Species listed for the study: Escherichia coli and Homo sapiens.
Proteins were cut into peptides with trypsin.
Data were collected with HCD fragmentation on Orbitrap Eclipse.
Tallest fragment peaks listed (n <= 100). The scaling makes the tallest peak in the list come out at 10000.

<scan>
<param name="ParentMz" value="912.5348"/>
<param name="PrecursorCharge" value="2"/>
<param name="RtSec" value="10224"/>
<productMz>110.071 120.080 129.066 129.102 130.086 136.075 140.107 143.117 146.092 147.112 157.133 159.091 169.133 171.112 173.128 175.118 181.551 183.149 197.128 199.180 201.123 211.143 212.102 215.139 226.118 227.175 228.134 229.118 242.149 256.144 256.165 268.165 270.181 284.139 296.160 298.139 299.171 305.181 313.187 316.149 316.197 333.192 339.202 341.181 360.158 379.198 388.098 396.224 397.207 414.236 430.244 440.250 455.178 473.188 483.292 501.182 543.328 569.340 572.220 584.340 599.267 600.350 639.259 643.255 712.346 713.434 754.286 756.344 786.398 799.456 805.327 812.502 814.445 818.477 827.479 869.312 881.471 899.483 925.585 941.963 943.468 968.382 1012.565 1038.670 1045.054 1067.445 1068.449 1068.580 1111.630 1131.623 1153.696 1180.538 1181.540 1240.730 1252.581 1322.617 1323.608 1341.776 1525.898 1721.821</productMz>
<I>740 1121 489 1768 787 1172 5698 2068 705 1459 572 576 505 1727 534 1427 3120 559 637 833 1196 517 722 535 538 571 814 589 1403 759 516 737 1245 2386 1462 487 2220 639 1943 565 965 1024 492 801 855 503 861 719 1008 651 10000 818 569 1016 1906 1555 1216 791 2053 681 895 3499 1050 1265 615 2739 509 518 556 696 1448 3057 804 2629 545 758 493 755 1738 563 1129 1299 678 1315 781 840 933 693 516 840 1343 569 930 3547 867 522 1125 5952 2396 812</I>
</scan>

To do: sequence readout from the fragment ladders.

The precursor m/z of 912.5348 at charge 2+ translates to a neutral mass of 1823.055 Da.

y series | from C-terminus | start H2O + H+ (19.018):
y1 147.112: +128.094 = K
y2 333.192: +186.080 = W
y3 430.244: +97.052 = P
y4 543.328: +113.084 = L/I
y5 600.350: +57.022 = G
y6 713.434: +113.084 = L/I
y7 812.502: +99.068 = V
y8 925.585: +113.083 = L/I
y9 1038.670: +113.085 = L/I
y10 1153.696: +115.026 = D
y11 1240.730: +87.034 = S
y12 1341.776: +101.046 = T
y ion 1525.898: +184.122 = a mass that would fit A + L/I
The gap from the last y ion to the whole peptide (MH+) is 298.16, which corresponds to a gap, not read here

b series, reading in from the N-terminus, initial value a proton (1.007):
b2 171.112: +170.105 = a mass that would fit A + V, or G + L/I
b3 299.171: +128.059 = Q
b ion 483.292: +184.121 = a mass that would fit A + L/I
b ion 584.340: +101.048 = T
b ion 786.398: +202.058 = a mass that would fit A + M, or D + S
b ion 899.483: +113.085 = L/I
b ion 1012.565: +113.082 = L/I
b ion 1111.630: +99.065 = V

Putting the steps together: <gap 170.105>Q<gap 184.121>TSDLLVLGLPWK. This is not a full sequence. Any L could be I.

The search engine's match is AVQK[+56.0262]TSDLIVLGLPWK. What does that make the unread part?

- AV: calculated 170.106, observed 170.105
- K[+56.0262]: calculated 184.121, observed 184.121
The whole peptide comes to 1823.056 Da, against 1823.055 measured.

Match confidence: highly likely
Peak identities: y1-H2O (129.10) | y1-NH3 (130.09) | a2 (143.12) | y1 (147.11) | immonium W (159.09) | b2 (171.11) | internal LP-CO (183.15) | internal LI-CO (199.18) | internal DL-CO (201.12) | internal LP (211.14) | internal LI (227.18) | internal VQ (228.13) | internal DL (229.12) | internal PW-CO (256.14) | internal GLP (268.17) | internal VLG (270.18) | internal PW (284.14) | internal SDL-H2O (298.14) | b3 (299.17) | internal QK[+56.0262] (313.19) | internal SDL (316.15) | y2 (333.19) | internal QK[+56.0262]T-H2O (396.22) | internal QK[+56.0262]T (414.24) | y3 (430.24) | b4 (483.29) | y4 (543.33) | b5 (584.34) | y5 (600.35) | y6 (713.43) | b7 (786.40) | y7 (812.50) | y14-H2O++ (818.48) | y14++ (827.48) | b8-H2O (881.47) | b8 (899.48) | y8 (925.59) | b9 (1012.57) | y9 (1038.67) | b10 (1111.63) | y10 (1153.70) | y11 (1240.73) | y12 (1341.78) | y13 (1525.90)